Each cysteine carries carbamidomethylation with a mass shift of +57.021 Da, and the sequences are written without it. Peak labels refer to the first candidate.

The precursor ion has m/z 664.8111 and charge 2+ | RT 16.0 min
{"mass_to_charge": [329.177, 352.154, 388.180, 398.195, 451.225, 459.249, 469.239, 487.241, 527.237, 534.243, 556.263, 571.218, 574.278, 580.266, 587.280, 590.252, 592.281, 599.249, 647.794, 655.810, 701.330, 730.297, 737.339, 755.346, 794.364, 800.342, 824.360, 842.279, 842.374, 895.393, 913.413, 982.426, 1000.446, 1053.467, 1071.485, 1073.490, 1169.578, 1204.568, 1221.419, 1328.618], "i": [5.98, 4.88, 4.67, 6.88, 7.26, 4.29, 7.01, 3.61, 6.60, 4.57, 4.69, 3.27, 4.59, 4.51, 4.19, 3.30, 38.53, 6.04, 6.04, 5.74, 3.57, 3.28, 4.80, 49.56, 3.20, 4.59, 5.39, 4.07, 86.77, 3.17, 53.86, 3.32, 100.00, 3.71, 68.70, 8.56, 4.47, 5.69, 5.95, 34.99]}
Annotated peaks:
592.281  y6
755.346  y7
842.374  y8
913.413  y9
1000.446  y10
1071.485  y11
329.177  b4
487.241  b6
574.278  b7
737.339  b8
794.364  b9
824.360  y8-H2O
895.393  y9-H2O
982.426  y10-H2O
1053.467  y11-H2O
527.237  y11-H2O++
398.195  b5-H2O
469.239  b6-H2O
556.263  b7-H2O
459.249  a6
655.810  parent-H2O++
1328.618  parent
Best hit: ASVASASYGAMTGR
How sure: 99%
Other possibilities: none in contention
PTMs: none; Formula: C54H89N17O20S; Protein match: Uncharacterized protein (PDIGIT_LOCUS12442, A0A9W4XP91); Residues whose order the peaks leave open: A1-V3, A10-R14

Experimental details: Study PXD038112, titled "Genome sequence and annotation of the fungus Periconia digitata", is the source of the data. Sampled organism(s): Periconia digitata. Sample conditions: strain: Y3 (CNCM I-4278); material: mycelium. Proteins were proteolysed with trypsin. Data acquired on timsTOF Pro.